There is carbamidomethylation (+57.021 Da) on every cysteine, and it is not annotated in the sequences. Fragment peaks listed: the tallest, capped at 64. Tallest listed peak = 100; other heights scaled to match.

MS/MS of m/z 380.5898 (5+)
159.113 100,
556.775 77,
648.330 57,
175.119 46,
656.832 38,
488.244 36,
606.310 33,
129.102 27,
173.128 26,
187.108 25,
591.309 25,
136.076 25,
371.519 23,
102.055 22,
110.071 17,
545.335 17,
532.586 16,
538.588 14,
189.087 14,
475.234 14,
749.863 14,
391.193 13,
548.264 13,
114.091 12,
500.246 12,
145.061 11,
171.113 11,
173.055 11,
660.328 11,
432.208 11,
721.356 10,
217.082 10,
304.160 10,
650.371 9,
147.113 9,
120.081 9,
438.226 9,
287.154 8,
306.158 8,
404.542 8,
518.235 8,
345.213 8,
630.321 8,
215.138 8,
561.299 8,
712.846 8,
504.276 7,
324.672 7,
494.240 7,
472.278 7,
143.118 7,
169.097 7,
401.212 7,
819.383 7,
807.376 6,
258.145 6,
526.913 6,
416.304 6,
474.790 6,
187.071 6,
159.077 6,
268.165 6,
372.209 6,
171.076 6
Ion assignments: {"175.119": "y1 +R", "304.160": "y2 +E", "561.299": "y4 +EK", "819.383": "y6 +EE", "488.244": "y7^2 +R", "556.775": "y8^2 +H", "371.519": "y8^3", "606.310": "y9^2 +V", "404.542": "y9^3", "656.832": "y10^2 +T", "438.226": "y10^3", "721.356": "y11^2 +E", "749.863": "y12^2 +G", "500.246": "y12^3", "807.376": "y13^2 +N[Deamidated]", "538.588": "y13^3", "187.108": "b2 +VS", "548.264": "y8-NH3^2", "712.846": "y11-NH3^2", "169.097": "b2-H2O", "268.165": "b3-H2O", "159.113": "a2", "145.061": "int(N[Deamidated]G-CO)", "159.077": "int(GE-CO)", "173.055": "int(N[Deamidated]G)", "187.071": "int(GE)", "258.145": "int(EK)", "102.055": "imm E", "110.071": "imm H"}
Best candidate: VSVN[Deamidated]GETVHREEEKER
Conf.: firm, 98%
Modified residues: deamidation on N4
Calculated monoisotopic mass: 1897.9130 Da
Mass error: -0.2 ppm
Explained intensity: 57%
Bond coverage: 12 of 15
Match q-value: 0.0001
Source protein: LIM and calponin homology domains-containing protein 1 (LIMCH1, Q9UPQ0)
Taxon: Homo sapiens

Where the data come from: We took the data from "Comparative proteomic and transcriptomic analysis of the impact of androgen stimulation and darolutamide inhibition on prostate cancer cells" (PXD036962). Species of origin: Homo sapiens. The sample: strain: VCaP; material: prostate cancer cell line. Protease for the digest: trypsin. Spectra from Q Exactive Plus, fragmentation method HCD.